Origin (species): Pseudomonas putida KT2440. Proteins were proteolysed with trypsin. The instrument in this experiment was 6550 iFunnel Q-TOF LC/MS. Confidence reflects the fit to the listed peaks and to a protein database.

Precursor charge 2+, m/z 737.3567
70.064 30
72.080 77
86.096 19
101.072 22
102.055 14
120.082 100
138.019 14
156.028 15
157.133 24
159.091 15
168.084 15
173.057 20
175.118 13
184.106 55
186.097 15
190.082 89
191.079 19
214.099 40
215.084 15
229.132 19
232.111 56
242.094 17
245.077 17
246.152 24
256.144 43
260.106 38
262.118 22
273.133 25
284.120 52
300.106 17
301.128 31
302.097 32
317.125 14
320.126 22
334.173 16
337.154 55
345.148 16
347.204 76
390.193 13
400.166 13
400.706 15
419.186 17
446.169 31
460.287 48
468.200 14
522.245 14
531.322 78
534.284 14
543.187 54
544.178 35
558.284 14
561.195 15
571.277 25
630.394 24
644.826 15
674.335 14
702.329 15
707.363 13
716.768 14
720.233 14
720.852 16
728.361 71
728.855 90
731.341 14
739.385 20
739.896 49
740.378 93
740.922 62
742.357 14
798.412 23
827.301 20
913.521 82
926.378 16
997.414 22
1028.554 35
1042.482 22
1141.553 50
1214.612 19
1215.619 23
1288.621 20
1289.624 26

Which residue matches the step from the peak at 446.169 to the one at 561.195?
Subtraction gives 115.026, which matches the residue mass of aspartate (D) (115.027).

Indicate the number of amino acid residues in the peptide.
Peptide length = 13 residues.

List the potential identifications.
QMGEDPWVAITAR (99%)

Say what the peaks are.
175.118 (y1); 246.152 (y2); 347.204 (y3); 460.287 (y4); 531.322 (y5); 630.394 (y6); 913.521 (y8); 1028.554 (y9); 1214.612 (y11); 260.106 (b2); 317.125 (b3); 446.169 (b4); 561.195 (b5); 229.132 (y2-NH3); 242.094 (b2-H2O); 300.106 (b3-NH3); 543.187 (b5-H2O); 827.301 (b7-NH3); 926.378 (b8-NH3); 997.414 (b9-NH3); 101.072 (a1); 232.111 (a2); 728.361 (p-H2O 2+); 728.855 (p-NH3 2+); 245.077 (internal ED); 302.097 (internal GED); 70.064 (immonium P); 72.080 (immonium V); 86.096 (immonium L/I); 102.055 (immonium E); 159.091 (immonium W); 1215.619 (y11 M+1)

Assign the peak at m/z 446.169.
Ion b4 is the peak at m/z 446.169: the first 4 residues (QMGE), charge 1+.

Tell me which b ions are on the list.
b2, b3, b4 and b5.

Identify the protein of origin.
30S ribosomal protein S1 (rpsA, Q88M03), residues 279 to 291.